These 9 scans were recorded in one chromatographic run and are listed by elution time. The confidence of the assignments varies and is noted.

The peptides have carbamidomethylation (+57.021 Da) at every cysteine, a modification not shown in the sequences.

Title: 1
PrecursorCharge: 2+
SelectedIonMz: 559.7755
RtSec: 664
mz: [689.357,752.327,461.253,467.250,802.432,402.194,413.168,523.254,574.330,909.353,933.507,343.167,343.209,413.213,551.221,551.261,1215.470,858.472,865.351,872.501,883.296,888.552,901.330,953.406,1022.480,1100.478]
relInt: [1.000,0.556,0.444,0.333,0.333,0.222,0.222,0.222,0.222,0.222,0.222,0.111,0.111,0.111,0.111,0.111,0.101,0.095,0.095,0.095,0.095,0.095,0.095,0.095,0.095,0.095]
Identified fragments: y4 = 461.253; y5 = 574.330; y6 = 689.357; y7 = 802.432; y3-NH3 = 343.167; b4-NH3 = 413.168; precursor-NH3++ = 551.261
Possible peptides:
#1 DSNIDITNAR: 90%
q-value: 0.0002

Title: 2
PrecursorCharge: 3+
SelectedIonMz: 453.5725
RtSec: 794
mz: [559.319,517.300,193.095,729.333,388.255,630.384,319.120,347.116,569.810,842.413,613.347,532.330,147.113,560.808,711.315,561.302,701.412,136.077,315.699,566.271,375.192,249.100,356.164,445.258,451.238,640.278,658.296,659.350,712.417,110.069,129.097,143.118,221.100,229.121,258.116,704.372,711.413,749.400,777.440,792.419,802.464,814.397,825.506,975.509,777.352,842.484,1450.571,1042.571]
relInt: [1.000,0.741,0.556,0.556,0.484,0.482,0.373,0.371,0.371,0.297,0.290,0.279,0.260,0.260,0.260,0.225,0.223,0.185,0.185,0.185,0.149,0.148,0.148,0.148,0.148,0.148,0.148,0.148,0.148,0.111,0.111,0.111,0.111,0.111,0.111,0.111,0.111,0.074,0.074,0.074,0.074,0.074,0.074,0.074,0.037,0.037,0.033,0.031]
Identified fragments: y1 = 147.113; y4 = 388.255; y5 = 517.300; y6 = 630.384; y6++ = 315.699; y7 = 701.412; y8 = 802.464; y11++ = 569.810; b6 = 658.296; b7 = 729.333; b8 = 842.413; y6-NH3 = 613.347; y11-H2O++ = 560.808; y11-NH3++ = 561.302; b6-H2O = 640.278; b7-H2O = 711.315; b7-H2O++ = 356.164; a2 = 193.095; immonium H = 110.069; immonium Y = 136.077
Possible peptides:
#1 GYQHATALEGALK: 99%
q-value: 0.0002

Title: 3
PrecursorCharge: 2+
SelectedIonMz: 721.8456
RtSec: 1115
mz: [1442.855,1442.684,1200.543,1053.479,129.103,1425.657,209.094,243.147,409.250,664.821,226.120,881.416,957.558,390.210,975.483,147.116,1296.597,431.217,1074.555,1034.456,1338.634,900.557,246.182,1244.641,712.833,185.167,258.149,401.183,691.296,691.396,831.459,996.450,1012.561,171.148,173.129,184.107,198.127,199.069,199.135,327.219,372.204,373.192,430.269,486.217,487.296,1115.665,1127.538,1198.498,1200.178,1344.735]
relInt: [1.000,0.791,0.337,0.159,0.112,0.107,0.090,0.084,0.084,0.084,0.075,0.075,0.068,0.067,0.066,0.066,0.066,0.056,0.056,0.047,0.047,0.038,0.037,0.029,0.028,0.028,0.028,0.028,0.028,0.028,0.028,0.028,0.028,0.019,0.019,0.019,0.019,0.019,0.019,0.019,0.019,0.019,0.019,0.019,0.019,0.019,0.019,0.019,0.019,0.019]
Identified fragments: y2 = 246.182; y3 = 409.250; y7 = 881.416; y8 = 996.450; y9 = 1053.479; y10 = 1200.543; y11++ = 664.821; b2 = 243.147; b3 = 390.210; b6 = 691.296; b9 = 1034.456; b11 = 1296.597; y1-H2O = 129.103; b2-NH3 = 226.120; b3-H2O = 372.204; b3-NH3 = 373.192; precursor-H2O++ = 712.833; precursor = 1442.684
Possible peptides:
#1 NKFGDEVEDYVK: 99%
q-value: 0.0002

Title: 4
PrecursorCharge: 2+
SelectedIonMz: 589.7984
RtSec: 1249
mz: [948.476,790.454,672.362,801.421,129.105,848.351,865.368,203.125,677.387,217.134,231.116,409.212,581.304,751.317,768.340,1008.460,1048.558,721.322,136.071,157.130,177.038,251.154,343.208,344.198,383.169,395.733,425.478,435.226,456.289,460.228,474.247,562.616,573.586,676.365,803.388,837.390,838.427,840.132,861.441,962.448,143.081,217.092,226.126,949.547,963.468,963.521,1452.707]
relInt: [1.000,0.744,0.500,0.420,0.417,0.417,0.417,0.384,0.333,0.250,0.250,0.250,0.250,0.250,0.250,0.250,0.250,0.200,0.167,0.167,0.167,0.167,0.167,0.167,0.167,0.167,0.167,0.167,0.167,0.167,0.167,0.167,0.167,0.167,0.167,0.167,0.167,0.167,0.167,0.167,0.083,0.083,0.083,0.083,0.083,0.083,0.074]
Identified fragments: y3 = 343.208; y4 = 456.289; y6 = 672.362; y7 = 801.421; y8 = 948.476; b2 = 231.116; a2 = 203.125
Possible peptides:
#1 MVFEDTLPAR: 99%
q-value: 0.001

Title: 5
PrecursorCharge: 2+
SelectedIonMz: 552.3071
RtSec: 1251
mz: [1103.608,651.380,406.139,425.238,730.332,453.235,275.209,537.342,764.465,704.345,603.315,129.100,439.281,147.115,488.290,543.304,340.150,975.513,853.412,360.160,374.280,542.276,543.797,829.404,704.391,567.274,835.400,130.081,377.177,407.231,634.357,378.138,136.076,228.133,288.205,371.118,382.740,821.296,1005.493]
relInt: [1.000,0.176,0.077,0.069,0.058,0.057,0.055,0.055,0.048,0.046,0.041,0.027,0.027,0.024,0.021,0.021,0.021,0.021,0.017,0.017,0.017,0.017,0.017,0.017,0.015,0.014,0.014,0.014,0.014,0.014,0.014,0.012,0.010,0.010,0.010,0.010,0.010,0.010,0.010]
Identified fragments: y1 = 147.115; y2 = 275.209; y3 = 374.280; y4 = 537.342; y5 = 651.380; y6 = 764.465; y6++ = 382.740; y7++ = 439.281; b3 = 340.150; b4 = 453.235; b5 = 567.274; b6 = 730.332; b7 = 829.404; y5-NH3 = 634.357; a4 = 425.238; precursor-H2O++ = 543.304; precursor-NH3++ = 543.797; precursor = 1103.608; immonium Y = 136.076
Possible peptides:
#1 (-17.03)-QDLINYVKK: 99%
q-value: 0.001

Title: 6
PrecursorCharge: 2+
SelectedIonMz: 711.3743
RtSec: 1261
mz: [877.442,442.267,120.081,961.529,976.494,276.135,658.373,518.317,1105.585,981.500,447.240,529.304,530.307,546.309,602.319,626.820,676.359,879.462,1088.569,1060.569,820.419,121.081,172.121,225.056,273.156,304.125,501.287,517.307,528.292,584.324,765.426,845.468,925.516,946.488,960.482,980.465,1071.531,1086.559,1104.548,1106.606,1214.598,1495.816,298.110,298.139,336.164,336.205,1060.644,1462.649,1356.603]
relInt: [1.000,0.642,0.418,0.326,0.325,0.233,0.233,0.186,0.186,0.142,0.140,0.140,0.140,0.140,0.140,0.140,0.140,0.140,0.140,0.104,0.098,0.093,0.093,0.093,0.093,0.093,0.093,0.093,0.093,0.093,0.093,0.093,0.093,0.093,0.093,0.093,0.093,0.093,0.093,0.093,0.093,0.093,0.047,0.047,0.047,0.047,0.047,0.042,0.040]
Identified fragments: y4 = 442.267; y5 = 529.304; y7 = 820.419; y8 = 877.442; y9 = 976.494; y10 = 1104.548; b6 = 602.319; b9 = 980.465; y10-H2O = 1086.559; b5-NH3 = 528.292; b6-H2O = 584.324; immonium F = 120.081
Possible peptides:
#1 GLFQVGYQSPPTK: 99%
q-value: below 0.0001

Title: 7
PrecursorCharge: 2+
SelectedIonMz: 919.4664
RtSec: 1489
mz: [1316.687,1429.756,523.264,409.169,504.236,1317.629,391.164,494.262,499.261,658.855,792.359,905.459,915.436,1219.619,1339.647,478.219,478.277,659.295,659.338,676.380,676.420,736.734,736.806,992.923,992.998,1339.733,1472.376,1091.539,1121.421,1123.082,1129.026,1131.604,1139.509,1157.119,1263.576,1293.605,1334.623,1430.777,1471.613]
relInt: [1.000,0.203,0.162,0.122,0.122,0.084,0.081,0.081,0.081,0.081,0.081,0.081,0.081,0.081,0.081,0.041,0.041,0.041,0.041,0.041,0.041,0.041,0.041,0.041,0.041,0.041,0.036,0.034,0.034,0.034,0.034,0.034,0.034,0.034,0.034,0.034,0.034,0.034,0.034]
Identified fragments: y8 = 905.459; y11 = 1219.619; y12 = 1316.687; y13 = 1429.756; b4 = 409.169; b4-H2O = 391.164; b5-H2O = 504.236
Possible peptides:
#1 SGYTLPSNIISNTDVTR: 90%
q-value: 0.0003

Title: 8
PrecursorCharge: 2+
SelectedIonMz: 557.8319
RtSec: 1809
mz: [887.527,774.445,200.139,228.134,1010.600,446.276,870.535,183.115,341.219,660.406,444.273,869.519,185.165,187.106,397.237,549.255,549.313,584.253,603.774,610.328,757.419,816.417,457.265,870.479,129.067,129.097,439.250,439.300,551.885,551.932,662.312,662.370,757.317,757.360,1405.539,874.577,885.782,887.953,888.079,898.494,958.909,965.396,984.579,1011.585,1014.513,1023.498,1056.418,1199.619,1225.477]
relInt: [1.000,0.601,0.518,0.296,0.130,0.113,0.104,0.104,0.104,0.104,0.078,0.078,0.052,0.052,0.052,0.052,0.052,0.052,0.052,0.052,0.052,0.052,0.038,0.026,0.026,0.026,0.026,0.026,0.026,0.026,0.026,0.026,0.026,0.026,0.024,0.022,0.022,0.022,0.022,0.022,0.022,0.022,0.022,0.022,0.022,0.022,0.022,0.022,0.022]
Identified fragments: y4 = 446.276; y6 = 660.406; y7 = 774.445; y8 = 887.527; y8++ = 444.273; b2 = 228.134; b3 = 341.219; y7-NH3 = 757.419; y8-H2O = 869.519; a2 = 200.139; precursor-NH3++ = 549.313
Possible peptides:
#1 NIINTLASLR: 90%
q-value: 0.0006

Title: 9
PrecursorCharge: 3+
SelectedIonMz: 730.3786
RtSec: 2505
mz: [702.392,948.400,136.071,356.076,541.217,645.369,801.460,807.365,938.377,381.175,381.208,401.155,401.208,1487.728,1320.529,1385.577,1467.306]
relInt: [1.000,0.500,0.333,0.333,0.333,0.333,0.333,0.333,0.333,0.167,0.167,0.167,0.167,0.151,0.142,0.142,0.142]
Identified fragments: y6 = 645.369; y7 = 702.392; y8 = 801.460; b10 = 948.400; b15 = 1487.728; b6-NH3 = 541.217
Possible peptides:
#1 NTDGGIGFDAVLEVVGASQALR: 60%
#2 none of these: 40%

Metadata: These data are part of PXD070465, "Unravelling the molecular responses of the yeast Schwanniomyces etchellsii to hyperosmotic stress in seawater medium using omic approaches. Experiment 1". Schwanniomyces etchellsii was grown in freshwater-based (YPD) or seawater-based (SW-YPD) medium and sampled at different growth stages. Proteomes were compared to find molecular features behind its halotolerance. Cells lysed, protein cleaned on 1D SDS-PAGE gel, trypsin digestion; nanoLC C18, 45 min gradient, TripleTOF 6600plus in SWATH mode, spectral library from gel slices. Sample conditions: organism: Schwanniomyces etchellsii; strain: CECT 11406; material: yeast cells. The digestion used trypsin. Instrument: TripleTOF 6600+.